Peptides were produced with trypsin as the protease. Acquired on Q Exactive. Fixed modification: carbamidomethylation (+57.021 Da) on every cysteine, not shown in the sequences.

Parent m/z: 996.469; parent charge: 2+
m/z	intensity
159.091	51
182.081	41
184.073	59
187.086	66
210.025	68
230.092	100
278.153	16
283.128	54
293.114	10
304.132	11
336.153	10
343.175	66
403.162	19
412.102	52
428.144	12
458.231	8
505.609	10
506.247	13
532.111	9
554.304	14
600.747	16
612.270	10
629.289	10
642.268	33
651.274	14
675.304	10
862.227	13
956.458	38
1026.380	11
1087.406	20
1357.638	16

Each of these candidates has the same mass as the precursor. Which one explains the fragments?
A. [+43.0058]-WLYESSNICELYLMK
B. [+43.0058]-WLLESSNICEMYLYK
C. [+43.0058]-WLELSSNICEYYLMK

A, sequence [+43.0058]-WLYESSNICELYLMK. b and y ions with a match: 7 for A, 2 for B and 4 for C.

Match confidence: very likely, 90%
Labelled peaks:
  278.15 y2+
  554.30 y4+
  956.46 y7+
  1357.64 y11+
  230.09 b1+
  343.18 b2+
  506.25 b3+
  403.16 int(ICE)
  159.09 imm(W)